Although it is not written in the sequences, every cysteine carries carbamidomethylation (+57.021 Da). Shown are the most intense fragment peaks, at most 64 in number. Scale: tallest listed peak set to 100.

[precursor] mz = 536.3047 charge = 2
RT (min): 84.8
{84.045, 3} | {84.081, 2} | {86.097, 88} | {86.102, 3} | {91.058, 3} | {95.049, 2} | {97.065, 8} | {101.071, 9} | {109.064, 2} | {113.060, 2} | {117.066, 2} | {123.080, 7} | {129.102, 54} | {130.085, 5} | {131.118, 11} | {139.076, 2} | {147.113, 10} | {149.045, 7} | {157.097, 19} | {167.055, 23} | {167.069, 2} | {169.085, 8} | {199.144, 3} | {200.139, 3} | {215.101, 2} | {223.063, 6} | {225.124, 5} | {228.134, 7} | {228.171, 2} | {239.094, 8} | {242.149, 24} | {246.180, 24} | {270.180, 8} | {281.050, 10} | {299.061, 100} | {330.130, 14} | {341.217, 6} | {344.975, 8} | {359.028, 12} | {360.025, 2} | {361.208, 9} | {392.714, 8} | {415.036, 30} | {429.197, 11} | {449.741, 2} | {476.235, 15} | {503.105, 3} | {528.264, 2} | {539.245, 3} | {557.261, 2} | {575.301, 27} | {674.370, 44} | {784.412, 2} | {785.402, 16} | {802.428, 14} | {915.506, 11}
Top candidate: GVLQVVDDVK, confident
Modified residues: none
Elemental formula: C47H82N12O16
Intensity explained: 62%
Protein: Uncharacterized protein (CHLRE_10g419050v5, A0A2K3D909)
Position in protein: 190-199
Species: Chlamydomonas reinhardtii
Stretches of unproven order: G1-V2
Peak identities:
147.113 y1+
246.180 y2+
361.208 y3+
476.235 y4+
575.301 y5+
674.370 y6+
802.428 y7+
915.506 y8+
157.097 b2+
270.180 b3+
130.085 y1-NH3+
228.171 y2-H2O+
784.412 y7-H2O+
785.402 y7-NH3+
392.714 y7-H2O++
129.102 a2+
199.144 int. VV
200.139 int. QV-CO
215.101 int. VD
228.134 int. QV
242.149 int. LQ
330.130 int. VDD
341.217 int. VLQ
429.197 int. VVDD
84.045 Q-NH3 immonium
84.081 K-NH3 immonium
86.097 L/I immonium
101.071 Q immonium

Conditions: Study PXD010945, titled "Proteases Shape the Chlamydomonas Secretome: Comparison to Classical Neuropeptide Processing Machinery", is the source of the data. The sample comes from Chlamydomonas reinhardtii. The peptides come from proteins digested with trypsin. The measurements were made on Orbitrap Fusion.